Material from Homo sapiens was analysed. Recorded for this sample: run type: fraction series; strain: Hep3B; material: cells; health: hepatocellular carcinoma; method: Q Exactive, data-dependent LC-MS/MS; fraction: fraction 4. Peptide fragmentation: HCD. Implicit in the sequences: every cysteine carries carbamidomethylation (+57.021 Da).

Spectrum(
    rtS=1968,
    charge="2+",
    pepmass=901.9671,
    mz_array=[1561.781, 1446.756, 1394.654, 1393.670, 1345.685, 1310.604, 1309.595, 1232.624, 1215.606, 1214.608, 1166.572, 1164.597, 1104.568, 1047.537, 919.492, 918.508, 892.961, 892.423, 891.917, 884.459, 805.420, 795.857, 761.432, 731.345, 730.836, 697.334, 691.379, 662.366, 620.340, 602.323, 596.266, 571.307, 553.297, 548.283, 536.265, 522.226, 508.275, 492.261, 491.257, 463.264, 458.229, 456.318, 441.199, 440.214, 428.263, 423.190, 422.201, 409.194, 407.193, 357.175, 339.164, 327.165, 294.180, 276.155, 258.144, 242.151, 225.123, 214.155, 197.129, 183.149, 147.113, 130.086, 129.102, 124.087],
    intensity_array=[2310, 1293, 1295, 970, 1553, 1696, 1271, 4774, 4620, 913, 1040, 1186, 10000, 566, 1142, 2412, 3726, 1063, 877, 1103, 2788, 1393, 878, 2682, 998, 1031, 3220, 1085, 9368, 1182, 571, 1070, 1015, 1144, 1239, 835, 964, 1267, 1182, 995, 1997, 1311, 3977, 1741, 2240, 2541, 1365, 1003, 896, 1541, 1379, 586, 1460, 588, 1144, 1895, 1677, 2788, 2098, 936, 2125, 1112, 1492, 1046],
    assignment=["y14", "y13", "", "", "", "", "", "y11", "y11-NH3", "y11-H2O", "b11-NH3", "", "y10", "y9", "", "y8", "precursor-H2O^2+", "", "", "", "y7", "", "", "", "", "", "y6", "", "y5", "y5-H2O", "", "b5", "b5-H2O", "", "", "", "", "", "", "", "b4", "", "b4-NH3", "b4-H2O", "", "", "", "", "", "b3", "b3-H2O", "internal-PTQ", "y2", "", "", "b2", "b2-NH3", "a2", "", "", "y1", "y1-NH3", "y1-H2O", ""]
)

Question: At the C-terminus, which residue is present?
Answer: K, that is, lysine.

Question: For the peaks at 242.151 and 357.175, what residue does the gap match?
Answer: The separation is 115.024, consistent with aspartate (D) at residue mass 115.027.

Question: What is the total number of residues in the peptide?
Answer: Number of residues: 16.

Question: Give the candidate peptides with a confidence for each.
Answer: QLDTIQGELNAPTQFK (0.99)